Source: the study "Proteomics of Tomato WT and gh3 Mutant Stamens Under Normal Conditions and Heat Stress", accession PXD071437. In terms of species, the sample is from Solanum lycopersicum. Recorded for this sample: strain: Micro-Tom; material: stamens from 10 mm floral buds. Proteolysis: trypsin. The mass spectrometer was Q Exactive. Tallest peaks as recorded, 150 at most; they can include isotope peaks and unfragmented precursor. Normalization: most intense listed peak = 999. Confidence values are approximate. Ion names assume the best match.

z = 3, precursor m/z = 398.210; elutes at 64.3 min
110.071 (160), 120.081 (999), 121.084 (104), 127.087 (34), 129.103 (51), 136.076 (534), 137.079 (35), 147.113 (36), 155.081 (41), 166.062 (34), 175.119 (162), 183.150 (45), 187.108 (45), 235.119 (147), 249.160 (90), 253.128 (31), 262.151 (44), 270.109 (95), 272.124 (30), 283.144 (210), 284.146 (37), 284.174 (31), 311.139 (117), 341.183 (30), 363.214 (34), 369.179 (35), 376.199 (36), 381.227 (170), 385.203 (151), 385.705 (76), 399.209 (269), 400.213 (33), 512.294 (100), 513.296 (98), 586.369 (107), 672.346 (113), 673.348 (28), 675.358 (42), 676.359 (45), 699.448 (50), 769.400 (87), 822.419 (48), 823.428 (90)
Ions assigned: 147.113 -> y1+ +K; 284.174 -> y2+ +H; 381.227 -> y3+ +P; 672.346 -> y6+ +GSF; 769.400 -> y7+ +P; 385.203 -> y7++; 311.139 -> b2+ +FY; 129.103 -> y1-H2O+; 363.214 -> y3-H2O+; 376.199 -> y7-H2O++; 283.144 -> a2+; 127.087 -> int(PG-CO); 155.081 -> int(PG); 235.119 -> int(PH); 110.071 -> Imm-H; 120.081 -> Imm-F; 136.076 -> Imm-Y; 121.084 -> Imm-F M+1; 137.079 -> Imm-Y M+1; 284.146 -> a2+ M+1; 385.705 -> y7++ M+1; 673.348 -> y6+ M+1
What it could be:
1) FYLPGSFPHK - 99%
Mods: none | Chemical formula: C60H81N13O13 | Share of listed intensity explained: 68% | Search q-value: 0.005 | From protein: Transmembrane 9 superfamily member (A0A3Q7GZ47) | Precursor neutral mass: 1191.608 Da | Residues the ladder does not order: F1-Y2, G5-F7